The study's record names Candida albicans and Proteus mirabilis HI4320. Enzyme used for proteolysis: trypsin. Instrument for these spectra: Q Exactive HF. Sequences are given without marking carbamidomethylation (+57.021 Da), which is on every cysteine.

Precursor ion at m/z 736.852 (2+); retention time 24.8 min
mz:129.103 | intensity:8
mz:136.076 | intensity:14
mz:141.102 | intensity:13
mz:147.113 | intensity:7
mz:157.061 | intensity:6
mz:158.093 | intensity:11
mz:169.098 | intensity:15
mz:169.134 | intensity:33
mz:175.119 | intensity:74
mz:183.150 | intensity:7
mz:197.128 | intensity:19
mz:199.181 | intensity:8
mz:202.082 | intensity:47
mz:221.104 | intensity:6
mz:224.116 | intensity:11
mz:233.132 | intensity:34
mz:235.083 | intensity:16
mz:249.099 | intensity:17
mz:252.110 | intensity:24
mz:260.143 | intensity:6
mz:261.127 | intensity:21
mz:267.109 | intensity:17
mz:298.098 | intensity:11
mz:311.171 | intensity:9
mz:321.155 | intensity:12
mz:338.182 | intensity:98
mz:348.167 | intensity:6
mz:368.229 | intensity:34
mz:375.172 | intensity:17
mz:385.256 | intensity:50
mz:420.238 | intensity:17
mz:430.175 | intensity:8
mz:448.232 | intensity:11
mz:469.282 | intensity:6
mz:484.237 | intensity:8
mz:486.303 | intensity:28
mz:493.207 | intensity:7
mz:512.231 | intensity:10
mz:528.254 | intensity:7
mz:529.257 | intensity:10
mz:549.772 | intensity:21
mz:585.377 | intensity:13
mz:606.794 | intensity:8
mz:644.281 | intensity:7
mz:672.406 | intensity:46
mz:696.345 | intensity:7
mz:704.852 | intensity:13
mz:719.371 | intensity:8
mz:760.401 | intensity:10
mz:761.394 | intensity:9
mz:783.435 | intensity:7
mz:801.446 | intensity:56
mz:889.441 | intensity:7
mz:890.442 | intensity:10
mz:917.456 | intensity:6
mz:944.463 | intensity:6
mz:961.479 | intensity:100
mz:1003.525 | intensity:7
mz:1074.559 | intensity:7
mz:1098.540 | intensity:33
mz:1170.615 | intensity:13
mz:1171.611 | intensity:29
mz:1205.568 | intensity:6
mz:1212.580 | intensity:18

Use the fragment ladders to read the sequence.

The precursor ion (m/z 736.852, charge 2+) has a neutral mass of 1471.689 Da.

Reading the y ions from the C-terminus, with water plus a proton (19.018) as the start:
y1 175.119: +156.101 = R
y3 385.256: +210.137 = possibly L/I + P
y4 486.303: +101.047 = T
y5 585.377: +99.074 = V
y6 672.406: +87.029 = S
y7 801.446: +129.040 = E
y8 961.479: +160.033 = C(+57.02)
y9 1098.540: +137.061 = H
y10 1212.580: +114.040 = N
End of the y ladder to MH+: 260.12 = possibly L/I + M(+15.99), or P + Y

b series, reading in from the N-terminus, initial value a proton (1.007):
b2 261.127: +260.120 = possibly L/I + M(+15.99), or P + Y
b3 375.172: +114.045 = N
b4 512.231: +137.059 = H

Putting the steps together: <260.120>NHCESVT<210.137>R. This is not a full sequence.

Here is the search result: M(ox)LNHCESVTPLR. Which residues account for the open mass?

M(ox)L accounts for the 260.120 gap (calc. 260.119).
PL accounts for the 210.137 gap (calc. 210.137).
Total: 1471.691 Da calculated, 1471.689 Da from the precursor.

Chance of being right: 0.99
Matched peaks: 158.093 -> y(1)-NH3, 175.119 -> y(1), 197.128 -> b(2)-CH4SO, 224.116 -> internal NH-CO, 233.132 -> a(2), 252.110 -> internal NH, 261.127 -> b(2), 298.098 -> internal HC, 311.171 -> b(3)-CH4SO, 368.229 -> y(3)-NH3, 375.172 -> b(3), 385.256 -> y(3), 448.232 -> b(4)-CH4SO, 469.282 -> y(4)-NH3, 484.237 -> a(4), 486.303 -> y(4), 512.231 -> b(4), 549.772 -> y(9)++, 585.377 -> y(5), 606.794 -> y(10)++, 672.406 -> y(6), 704.852 -> parent-CH4SO++, 783.435 -> y(7)-H2O, 801.446 -> y(7), 961.479 -> y(8), 1098.540 -> y(9), 1212.580 -> y(10)